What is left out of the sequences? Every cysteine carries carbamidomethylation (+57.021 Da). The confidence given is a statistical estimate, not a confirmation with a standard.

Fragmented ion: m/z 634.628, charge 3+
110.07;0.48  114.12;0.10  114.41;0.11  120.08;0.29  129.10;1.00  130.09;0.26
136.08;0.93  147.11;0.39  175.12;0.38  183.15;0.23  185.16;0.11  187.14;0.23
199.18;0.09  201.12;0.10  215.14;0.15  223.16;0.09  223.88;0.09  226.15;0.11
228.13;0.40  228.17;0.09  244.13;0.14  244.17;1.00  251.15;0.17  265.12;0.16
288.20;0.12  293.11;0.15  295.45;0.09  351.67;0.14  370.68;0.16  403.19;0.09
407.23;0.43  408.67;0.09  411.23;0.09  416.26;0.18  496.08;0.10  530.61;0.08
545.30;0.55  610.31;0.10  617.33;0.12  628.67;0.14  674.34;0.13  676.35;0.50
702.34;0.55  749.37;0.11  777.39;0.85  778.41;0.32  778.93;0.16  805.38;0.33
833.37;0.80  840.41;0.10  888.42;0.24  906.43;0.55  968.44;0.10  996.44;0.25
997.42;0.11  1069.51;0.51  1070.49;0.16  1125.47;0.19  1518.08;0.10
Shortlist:
1. LRSCQGMYETMEQLR (near certain)
Molecular formula: C77H128N24O26S3 | Backbone bonds with an ion: 9 of 14 | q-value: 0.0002 | Neutral mass: 1900.862 Da | Order not fixed by the main ion series: L1-G6
What each peak is:
110.07;0.48(?)  114.12;0.10(?)  114.41;0.11(?)  120.08;0.29(?)  129.10;1.00(?)  130.09;0.26(?)
136.08;0.93(Y immonium)  147.11;0.39(?)  175.12;0.38(y1)  183.15;0.23(?)  185.16;0.11(?)  187.14;0.23(?)
199.18;0.09(?)  201.12;0.10(?)  215.14;0.15(?)  223.16;0.09(?)  223.88;0.09(?)  226.15;0.11(?)
228.13;0.40(?)  228.17;0.09(?)  244.13;0.14(?)  244.17;1.00(?)  251.15;0.17(?)  265.12;0.16(int YE-CO)
288.20;0.12(y2)  293.11;0.15(int YE)  295.45;0.09(?)  351.67;0.14(b6 2+)  370.68;0.16(?)  403.19;0.09(?)
407.23;0.43(?)  408.67;0.09(b7-NH3 2+)  411.23;0.09(?)  416.26;0.18(y3)  496.08;0.10(?)  530.61;0.08(?)
545.30;0.55(y4)  610.31;0.10(?)  617.33;0.12(?)  628.67;0.14(?)  674.34;0.13(a6)  676.35;0.50(y5)
702.34;0.55(b6)  749.37;0.11(?)  777.39;0.85(y6)  778.41;0.32(?)  778.93;0.16(?)  805.38;0.33(a7)
833.37;0.80(b7)  840.41;0.10(?)  888.42;0.24(y7-H2O)  906.43;0.55(y7)  968.44;0.10(?)  996.44;0.25(b8)
997.42;0.11(?)  1069.51;0.51(y8)  1070.49;0.16(?)  1125.47;0.19(b9)  1518.08;0.10(?)

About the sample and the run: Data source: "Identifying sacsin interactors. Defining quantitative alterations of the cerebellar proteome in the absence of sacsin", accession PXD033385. Species in the dataset: Homo sapiens and Mus musculus. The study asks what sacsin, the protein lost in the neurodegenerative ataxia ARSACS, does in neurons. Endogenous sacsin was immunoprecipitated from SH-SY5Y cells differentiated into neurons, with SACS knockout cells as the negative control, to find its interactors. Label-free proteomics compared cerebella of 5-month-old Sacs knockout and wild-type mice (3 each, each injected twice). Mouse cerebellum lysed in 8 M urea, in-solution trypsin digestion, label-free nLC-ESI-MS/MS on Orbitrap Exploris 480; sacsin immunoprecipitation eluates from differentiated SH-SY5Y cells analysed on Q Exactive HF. Sample conditions: strain: C57BL/6; material: cerebellum; genotype: Sacs knockout; extract: whole tissue lysate (8 M urea); method: Orbitrap Exploris 480. Digest: trypsin. Fragmentation was carried out by HCD.